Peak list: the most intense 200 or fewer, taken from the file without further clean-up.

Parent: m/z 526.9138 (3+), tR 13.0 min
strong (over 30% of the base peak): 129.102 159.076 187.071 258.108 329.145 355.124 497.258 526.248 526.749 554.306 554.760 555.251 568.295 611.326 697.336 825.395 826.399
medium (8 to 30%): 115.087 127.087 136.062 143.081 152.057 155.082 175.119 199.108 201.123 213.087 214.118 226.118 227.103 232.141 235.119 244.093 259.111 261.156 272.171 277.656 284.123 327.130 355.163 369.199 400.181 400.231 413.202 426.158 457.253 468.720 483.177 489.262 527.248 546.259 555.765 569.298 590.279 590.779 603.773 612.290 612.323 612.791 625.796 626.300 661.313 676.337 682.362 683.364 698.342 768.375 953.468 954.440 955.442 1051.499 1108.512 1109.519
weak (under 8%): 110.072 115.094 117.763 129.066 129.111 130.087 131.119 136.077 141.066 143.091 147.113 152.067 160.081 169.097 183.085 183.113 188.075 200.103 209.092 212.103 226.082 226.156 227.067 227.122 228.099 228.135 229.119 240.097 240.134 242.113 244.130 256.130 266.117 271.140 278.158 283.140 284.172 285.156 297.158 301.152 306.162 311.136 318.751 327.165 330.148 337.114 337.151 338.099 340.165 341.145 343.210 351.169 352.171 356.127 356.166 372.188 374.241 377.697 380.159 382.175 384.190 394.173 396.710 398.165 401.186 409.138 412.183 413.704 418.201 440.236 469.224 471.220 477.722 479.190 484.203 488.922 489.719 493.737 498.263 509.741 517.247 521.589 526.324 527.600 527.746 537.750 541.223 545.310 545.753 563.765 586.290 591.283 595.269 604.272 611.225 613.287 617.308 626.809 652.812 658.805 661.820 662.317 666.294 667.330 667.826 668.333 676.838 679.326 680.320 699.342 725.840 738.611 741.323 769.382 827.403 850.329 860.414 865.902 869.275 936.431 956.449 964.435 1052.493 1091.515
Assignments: 175.119: y1, 232.141: y2, 369.199: y3, 440.236: y4, 497.258: y5, 568.295: y6, 697.336: y7, 768.375: y8, 825.395: y9, 413.202: y9²⁺, 954.440: y10, 477.722: y10²⁺, 1051.499: y11, 1108.512: y12, 554.760: y12²⁺, 590.279: y13²⁺, 625.796: y14²⁺, 661.313: y15²⁺, 187.071: b2, 258.108: b3, 329.145: b4, 400.181: b5, 471.220: b6, 679.326: y7-H2O, 340.165: y7-H2O²⁺, 936.431: y10-H2O, 468.720: y10-H2O²⁺, 517.247: y11-H2O²⁺, 545.753: y12-H2O²⁺, 240.097: b3-H2O, 311.136: b4-H2O, 382.175: b5-H2O, 159.076: a2, 301.152: a4, 372.188: a5, 115.087: internal AA-CO, 127.087: internal GP-CO, 129.066: internal AG, 143.081: internal AA, 155.082: internal GP, 199.108: internal PE-CO, 200.103: internal AAG, 209.092: internal PE-H2O, 214.118: internal AAA, 226.118: internal AGP, 227.103: internal PE, 271.140: internal AAAG, 284.123: internal GPE, 285.156: internal AAAA, 297.158: internal AAGP, 341.145: internal GPEG, 355.163: internal AGPE, 484.203: internal PEGAE, 110.072: immonium H, 160.081: a2 M+1, 188.075: b2 M+1, 259.111: b3 M+1, 330.148: b4 M+1, 356.166: internal AGPE M+1, 401.186: b5 M+1, 413.704: y9²⁺ M+1, 469.224: y10-H2O²⁺ M+1, 498.263: y5 M+1, 569.298: y6 M+1, 590.779: y13²⁺ M+1, 591.283: y13²⁺ M+2, 626.300: y14²⁺ M+1, 661.820: y15²⁺ M+1, 662.317: y15²⁺ M+2, 698.342: y7 M+1, 699.342: y7 M+2, 769.382: y8 M+1, 826.399: y9 M+1, 827.403: y9 M+2, 955.442: y10 M+1, 956.449: y10 M+2, 1109.519: y12 M+1
Proposed sequence: DAAAAAGPEGAEAGAHGR - confident, 99%
Mods: none
Calculated monoisotopic mass: 1577.7182 Da
Precursor error: +0.8 ppm
Source protein: ATP-dependent RNA helicase DDX51 (DDX51, Q8N8A6)
Position in protein: 13-30
Protein's organism: Homo sapiens
Order not fixed by the main ion series: D1-A2

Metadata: Species sampled: Homo sapiens. Experimental condition: run type: fraction series; strain: Hep3B; material: cells; health: hepatocellular carcinoma; method: Q Exactive, data-dependent LC-MS/MS; fraction: fraction 14. The spectra were recorded with HCD fragmentation.